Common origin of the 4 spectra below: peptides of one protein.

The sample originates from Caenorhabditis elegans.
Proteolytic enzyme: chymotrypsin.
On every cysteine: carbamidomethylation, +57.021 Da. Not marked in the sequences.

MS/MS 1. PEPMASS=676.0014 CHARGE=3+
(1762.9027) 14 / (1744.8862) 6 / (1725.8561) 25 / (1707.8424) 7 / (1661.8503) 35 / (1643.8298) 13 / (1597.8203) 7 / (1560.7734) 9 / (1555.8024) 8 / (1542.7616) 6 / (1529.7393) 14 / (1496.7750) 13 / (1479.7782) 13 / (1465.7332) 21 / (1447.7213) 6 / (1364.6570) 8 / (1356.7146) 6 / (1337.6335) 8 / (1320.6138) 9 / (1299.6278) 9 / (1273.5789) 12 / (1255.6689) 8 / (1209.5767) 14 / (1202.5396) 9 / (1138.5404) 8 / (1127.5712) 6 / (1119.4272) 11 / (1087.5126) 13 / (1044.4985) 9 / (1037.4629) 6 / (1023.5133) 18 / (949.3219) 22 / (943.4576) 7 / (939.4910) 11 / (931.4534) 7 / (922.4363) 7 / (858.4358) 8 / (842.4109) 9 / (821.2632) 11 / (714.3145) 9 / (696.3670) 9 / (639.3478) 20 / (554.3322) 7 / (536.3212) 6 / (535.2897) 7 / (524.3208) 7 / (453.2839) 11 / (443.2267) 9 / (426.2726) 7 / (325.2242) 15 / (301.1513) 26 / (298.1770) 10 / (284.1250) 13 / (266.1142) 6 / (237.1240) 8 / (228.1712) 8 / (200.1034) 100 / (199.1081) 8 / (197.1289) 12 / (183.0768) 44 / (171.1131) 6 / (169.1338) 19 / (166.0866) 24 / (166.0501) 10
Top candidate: AQTPVKQADGSTKDKM(ox)SAF, 0.99
Assigned peaks:
166.0866	y1
169.1338	internal-PV-CO
171.1131	internal-TP-CO
183.0768	b2-NH3
197.1289	internal-PV
199.1081	internal-TP
200.1034	b2
228.1712	internal-VK
237.1240	y2
284.1250	b3-NH3
298.1770	internal-TPV
301.1513	b3
325.2242	internal-PVK
426.2726	internal-TPVK
443.2267	internal-KQAD
453.2839	internal-PVKQ
524.3208	internal-PVKQA
535.2897	y5-CH4SO
639.3478	internal-PVKQAD
714.3145	y6
842.4109	y7
939.4910	b9
943.4576	y8
1023.5133	y10-CH4SO
1087.5126	y10
1138.5404	y11-CH4SO
1202.5396	y11
1209.5767	y12-CH4SO
1273.5789	y12
1337.6335	y13-CH4SO
1465.7332	y14-CH4SO
1529.7393	y14
1555.8024	b15
1661.8503	y16-CH4SO
1707.8424	y16-H2O
1725.8561	y16
1762.9027	y17-CH4SO

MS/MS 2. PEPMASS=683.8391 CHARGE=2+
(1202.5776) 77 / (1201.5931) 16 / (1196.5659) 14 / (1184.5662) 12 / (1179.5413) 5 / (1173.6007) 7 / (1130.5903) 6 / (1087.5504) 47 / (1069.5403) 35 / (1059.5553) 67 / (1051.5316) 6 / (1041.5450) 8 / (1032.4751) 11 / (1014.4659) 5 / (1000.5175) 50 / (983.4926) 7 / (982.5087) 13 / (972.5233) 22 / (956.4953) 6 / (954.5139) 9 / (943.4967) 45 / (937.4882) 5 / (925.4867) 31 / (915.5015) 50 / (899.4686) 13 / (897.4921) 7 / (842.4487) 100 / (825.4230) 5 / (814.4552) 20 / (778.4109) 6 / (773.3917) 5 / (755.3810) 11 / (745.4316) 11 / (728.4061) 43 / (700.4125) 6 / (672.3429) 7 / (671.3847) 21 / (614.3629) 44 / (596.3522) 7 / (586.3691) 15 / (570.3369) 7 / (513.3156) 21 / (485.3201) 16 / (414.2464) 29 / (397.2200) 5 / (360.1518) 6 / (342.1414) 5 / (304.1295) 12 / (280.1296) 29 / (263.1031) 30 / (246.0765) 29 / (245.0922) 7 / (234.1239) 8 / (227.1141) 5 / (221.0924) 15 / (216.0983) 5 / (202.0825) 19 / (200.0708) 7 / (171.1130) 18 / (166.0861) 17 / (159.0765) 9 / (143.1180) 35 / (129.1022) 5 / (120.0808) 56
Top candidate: AVSRVTGGNTGSNF, 0.99
Assigned peaks:
120.0808	immonium F
143.1180	a2
159.0765	internal-TG
166.0861	y1
171.1130	b2
202.0825	internal-SN
216.0983	internal-NT
263.1031	y2-NH3
280.1296	y2
360.1518	internal-NTGS
397.2200	b4-NH3
414.2464	b4
485.3201	a5
513.3156	b5
586.3691	a6
596.3522	b6-H2O
614.3629	b6
671.3847	b7
700.4125	a8
728.4061	b8
814.4552	a9
825.4230	b9-NH3
842.4487	b9
915.5015	a10
925.4867	b10-H2O
943.4967	b10
972.5233	a11
982.5087	b11-H2O
983.4926	b11-NH3
1000.5175	b11
1059.5553	a12
1069.5403	b12-H2O
1087.5504	b12
1173.6007	a13
1179.5413	y12-NH3
1184.5662	b13-NH3
1196.5659	y12
1201.5931	b13

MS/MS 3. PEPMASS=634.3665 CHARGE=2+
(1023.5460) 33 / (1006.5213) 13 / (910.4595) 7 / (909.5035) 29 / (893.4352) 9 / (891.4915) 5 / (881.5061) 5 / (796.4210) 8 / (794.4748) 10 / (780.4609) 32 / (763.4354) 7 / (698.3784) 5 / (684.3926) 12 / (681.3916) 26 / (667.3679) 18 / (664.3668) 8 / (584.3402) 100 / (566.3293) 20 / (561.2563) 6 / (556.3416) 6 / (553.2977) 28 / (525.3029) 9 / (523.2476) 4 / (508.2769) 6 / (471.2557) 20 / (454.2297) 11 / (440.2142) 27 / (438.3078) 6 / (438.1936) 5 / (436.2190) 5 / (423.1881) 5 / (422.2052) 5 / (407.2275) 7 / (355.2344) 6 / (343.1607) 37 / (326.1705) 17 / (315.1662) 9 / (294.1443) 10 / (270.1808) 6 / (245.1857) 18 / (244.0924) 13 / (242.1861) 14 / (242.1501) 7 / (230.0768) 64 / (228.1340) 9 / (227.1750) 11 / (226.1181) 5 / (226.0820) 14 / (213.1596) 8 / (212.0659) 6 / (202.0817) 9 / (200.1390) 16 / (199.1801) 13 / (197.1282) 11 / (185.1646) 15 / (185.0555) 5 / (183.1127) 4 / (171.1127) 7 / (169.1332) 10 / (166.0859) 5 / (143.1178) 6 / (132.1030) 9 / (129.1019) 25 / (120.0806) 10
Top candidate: DNLKIPVENLL, 0.99
Assigned peaks:
132.1030	y1
169.1332	internal-PV-CO
197.1282	internal-PV
200.1390	internal-NL-CO
202.0817	a2
212.0659	b2-H2O
226.0820	internal-EN-H2O
227.1750	y2-H2O
228.1340	internal-NL
230.0768	b2
242.1861	internal-LK
244.0924	internal-EN
245.1857	y2
315.1662	a3
326.1705	internal-PVE
343.1607	b3
438.3078	internal-KIPV
440.2142	internal-PVEN
454.2297	b4-NH3
471.2557	b4
553.2977	internal-PVENL
556.3416	a5
566.3293	b5-H2O
584.3402	b5
664.3668	b6-NH3
667.3679	y6-NH3
681.3916	b6
684.3926	y6
763.4354	b7-NH3
780.4609	b7
881.5061	a8
891.4915	b8-H2O
909.5035	b8
1006.5213	b9-NH3
1023.5460	b9

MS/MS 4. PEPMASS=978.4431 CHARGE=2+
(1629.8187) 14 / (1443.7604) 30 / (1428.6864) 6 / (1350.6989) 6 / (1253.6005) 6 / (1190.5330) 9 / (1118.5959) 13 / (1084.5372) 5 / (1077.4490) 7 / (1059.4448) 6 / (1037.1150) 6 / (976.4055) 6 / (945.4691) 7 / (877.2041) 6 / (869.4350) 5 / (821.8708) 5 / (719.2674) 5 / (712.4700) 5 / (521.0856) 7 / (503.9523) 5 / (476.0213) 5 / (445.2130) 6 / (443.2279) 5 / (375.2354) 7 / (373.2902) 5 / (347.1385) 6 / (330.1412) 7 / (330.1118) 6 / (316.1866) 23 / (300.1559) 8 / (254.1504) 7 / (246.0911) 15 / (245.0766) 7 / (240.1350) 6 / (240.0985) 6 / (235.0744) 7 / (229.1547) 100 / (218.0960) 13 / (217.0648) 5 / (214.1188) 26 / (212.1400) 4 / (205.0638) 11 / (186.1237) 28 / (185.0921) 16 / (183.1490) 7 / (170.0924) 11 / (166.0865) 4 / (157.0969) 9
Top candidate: NMTDEQKETLGM(ox)VM(ox)SPL, 0.99
Assigned peaks:
218.0960	a2
229.1547	y2
246.0911	b2
316.1866	y3
330.1118	b3-NH3
347.1385	b3
445.2130	y4-H2O
719.2674	b6
976.4055	b8
1059.4448	b9-H2O
1077.4490	b9
1190.5330	b10

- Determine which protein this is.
  Very long-chain specific acyl-CoA dehydrogenase, mitochondrial (acdh-12, Q19057).

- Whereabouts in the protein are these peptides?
  NMTDEQKETLGMVMSPL (62-78), AQTPVKQADGSTKDKMSAF (232-250), DNLKIPVENLL (281-291), AVSRVTGGNTGSNF (466-479).

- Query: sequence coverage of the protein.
  covered=61; length=613 residues; coverage=10%